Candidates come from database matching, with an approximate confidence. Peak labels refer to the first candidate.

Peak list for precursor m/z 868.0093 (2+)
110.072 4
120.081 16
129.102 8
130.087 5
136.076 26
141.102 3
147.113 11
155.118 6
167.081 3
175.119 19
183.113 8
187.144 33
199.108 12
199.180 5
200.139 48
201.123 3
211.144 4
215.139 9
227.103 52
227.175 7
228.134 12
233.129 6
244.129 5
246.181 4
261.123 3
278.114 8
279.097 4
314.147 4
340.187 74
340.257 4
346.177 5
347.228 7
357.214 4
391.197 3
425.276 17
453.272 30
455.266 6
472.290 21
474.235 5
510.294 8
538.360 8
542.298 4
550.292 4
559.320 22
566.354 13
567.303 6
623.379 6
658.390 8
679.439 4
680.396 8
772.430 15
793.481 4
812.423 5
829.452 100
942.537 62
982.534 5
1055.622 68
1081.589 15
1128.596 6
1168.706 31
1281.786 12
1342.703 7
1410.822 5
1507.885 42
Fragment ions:
175.119  y1
472.290  y4
559.320  y5
658.390  y6
772.430  y7
829.452  y8
942.537  y9
1055.622  y10
1168.706  y11
1281.786  y12
1410.822  y13
1507.885  y14
228.134  b2
680.396  b6
793.481  b7
455.266  y4-17
542.298  y5-17
812.423  y8-17
550.292  b5-17
200.139  a2
183.113  int TV-18
199.108  int PT
199.180  int LI-28
201.123  int TV
211.144  int IP
227.103  int PE
227.175  int LI
340.187  int IPE
340.257  int LIL
453.272  int IPEL
566.354  int PELIL
679.439  int PELILL
Candidate peptides: {"NIPELILLGNVSPTVR": 0.99}
Modifications: none | Calculated mass: 1734.0040 Da | Precursor error: +0.0 ppm | Protein match: Uncharacterized protein LOC118271388 isoform X1 (LOC118271388, A0A9R0D7E4) | Residues: 347-362 | Protein's organism: Spodoptera frugiperda | Precursor neutral mass: 1734.004 Da

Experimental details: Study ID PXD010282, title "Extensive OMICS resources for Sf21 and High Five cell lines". Species in the dataset: Spodoptera frugiperda and Trichoplusia ni. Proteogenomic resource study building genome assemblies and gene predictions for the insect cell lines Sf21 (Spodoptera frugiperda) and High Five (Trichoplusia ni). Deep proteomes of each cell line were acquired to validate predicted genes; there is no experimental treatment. Conditions of this sample: strain: Sf21; material: cells; extract: tryptic peptides, high pH reversed-phase prefractionated; method: MaxQuant Andromeda peak list, HCD FTMS. Proteins were digested with trypsin. The software merged each recognised isotope cluster into one peak at charge 1.